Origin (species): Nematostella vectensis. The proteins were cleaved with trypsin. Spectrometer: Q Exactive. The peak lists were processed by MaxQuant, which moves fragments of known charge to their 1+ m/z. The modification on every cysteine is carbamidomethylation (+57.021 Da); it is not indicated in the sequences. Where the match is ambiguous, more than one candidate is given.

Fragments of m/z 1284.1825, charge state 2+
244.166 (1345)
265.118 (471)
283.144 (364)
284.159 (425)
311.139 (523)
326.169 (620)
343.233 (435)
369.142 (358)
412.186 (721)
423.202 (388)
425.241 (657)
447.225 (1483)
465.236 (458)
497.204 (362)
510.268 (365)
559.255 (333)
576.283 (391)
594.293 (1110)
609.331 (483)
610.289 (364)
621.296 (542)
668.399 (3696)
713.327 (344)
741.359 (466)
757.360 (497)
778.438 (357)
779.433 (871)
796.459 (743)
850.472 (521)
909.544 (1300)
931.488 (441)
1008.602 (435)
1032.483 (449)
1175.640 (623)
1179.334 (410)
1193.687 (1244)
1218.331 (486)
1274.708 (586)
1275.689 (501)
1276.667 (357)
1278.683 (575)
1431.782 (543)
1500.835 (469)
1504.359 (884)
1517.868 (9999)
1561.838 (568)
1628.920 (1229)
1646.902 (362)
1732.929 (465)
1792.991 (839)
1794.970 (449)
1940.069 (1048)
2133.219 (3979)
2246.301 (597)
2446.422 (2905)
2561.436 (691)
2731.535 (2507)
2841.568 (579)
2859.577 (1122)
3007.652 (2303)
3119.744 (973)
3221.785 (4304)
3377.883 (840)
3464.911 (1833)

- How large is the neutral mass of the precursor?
  The neutral mass is 2566.350 Da, from (m/z − 1.00728) × 2.

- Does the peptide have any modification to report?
  No reportable modification.

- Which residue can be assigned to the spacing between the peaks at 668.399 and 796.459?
  The observed gap, 128.060, agrees with the residue mass of glutamine (Q), 128.059.

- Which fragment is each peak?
  244.166 = y2, 343.233 = y3, 668.399 = y6, 796.459 = y7, 909.544 = y8, 1008.602 = y9, 1193.687 = y11, 1517.868 = y14, 1792.991 = y16, 1940.069 = y17, 465.236 = b4, 778.438 = y7-H2O, 779.433 = y7-NH3, 1500.835 = y14-NH3, 1628.920 = y15-NH3, 447.225 = b4-H2O, 610.289 = b5-H2O, 757.360 = b6-H2O, 1032.483 = b8-H2O, 265.118 = int. TY, 283.144 = int. YF-CO, 311.139 = int. YF, 326.169 = int. PLD, 412.186 = int. TYF, 423.202 = int. FFQ, 425.241 = int. PLDV, 510.268 = int. PNINA, 559.255 = int. TYFF

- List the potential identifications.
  {"YSITYFFQPNINAVIQPLDVPK": "99%"}